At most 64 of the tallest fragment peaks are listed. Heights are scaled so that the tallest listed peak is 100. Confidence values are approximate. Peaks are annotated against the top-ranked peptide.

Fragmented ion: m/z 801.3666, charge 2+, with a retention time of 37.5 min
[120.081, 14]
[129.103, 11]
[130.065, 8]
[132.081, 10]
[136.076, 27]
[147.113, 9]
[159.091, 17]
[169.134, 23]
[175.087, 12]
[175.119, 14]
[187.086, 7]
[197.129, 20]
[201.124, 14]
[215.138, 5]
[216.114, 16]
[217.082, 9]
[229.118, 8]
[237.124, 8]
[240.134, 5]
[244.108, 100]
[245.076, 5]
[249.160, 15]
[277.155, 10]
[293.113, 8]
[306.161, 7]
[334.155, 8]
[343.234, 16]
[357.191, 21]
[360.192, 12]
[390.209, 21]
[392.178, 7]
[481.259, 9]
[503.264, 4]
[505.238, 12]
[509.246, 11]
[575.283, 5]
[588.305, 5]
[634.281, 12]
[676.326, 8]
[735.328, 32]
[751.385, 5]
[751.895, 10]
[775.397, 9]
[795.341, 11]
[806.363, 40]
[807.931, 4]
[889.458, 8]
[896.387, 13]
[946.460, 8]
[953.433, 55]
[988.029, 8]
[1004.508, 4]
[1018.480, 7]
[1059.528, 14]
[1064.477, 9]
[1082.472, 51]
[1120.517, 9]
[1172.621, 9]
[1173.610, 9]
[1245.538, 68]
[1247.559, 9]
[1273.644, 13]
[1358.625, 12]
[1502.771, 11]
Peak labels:
- 175.119: y1
- 390.209: y3
- 505.238: y4
- 634.281: y5
- 735.328: y6
- 806.363: y7
- 953.433: y8
- 1082.472: y9
- 1245.538: y10
- 1358.625: y11
- 244.108: b2
- 357.191: b3
- 216.114: a2
- 217.082: internal ED-28
- 245.076: internal ED
- 249.160: internal IY-28
- 277.155: internal IY
- 293.113: internal YE
- 120.081: imm. F
- 136.076: imm. Y
- 159.091: imm. W
Match: GWIYEFATEDSQR
Confidence: 99%
Other candidates: -
PTMs: none; Theoretical neutral mass: 1600.7158 Da; Precursor mass error: +1.8 ppm; Cleavages seen: 10 of 12; Organism: Homo sapiens; Measured neutral mass: 1600.719 Da; Order taken from the database: G1-W2, S11-Q12

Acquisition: The sample comes from Homo sapiens. Recorded for this sample: run type: fraction series; strain: Hep3B; material: cells; health: hepatocellular carcinoma; method: Q Exactive, data-dependent LC-MS/MS; fraction: fraction 5. Fragment ions were generated by HCD.